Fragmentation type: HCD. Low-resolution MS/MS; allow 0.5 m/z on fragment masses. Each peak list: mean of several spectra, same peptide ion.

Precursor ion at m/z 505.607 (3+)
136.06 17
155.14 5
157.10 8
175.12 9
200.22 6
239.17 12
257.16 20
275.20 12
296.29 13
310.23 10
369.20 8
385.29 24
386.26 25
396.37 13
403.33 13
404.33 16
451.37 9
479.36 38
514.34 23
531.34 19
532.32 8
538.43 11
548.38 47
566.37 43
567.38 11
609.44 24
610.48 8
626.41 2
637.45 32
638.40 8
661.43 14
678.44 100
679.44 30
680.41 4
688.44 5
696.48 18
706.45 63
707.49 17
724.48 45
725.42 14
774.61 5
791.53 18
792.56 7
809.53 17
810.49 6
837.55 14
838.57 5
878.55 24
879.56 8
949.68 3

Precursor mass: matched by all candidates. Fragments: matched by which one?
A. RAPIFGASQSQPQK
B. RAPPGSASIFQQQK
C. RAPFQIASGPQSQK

RAPPGSASIFQQQK, option B. The number of matched b and y ions is 2 for A, 13 for B and 2 for C.

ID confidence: almost certain
Fragment annotation:
200.22  a2
275.20  y2
310.23  b7-H2O++
385.29  y3-H2O
386.26  y3-NH3
396.37  y6++
403.33  y3
404.33  b4-H2O
451.37  a5
479.36  b5
514.34  y4-NH3
531.34  y4
532.32  y4 iso1
538.43  a6 or y10-H2O++
566.37  b6
567.38  b6 iso1
637.45  b7
638.40  b7 iso1
661.43  y5-NH3
678.44  y5
679.44  y5 iso1
706.45  b8-H2O
707.49  b8-H2O iso1
724.48  b8
725.42  b8 iso1
774.61  y6-NH3
791.53  y6
792.56  y6 iso1
837.55  b9
838.57  b9 iso1
878.55  y7
879.56  y7 iso1
949.68  y8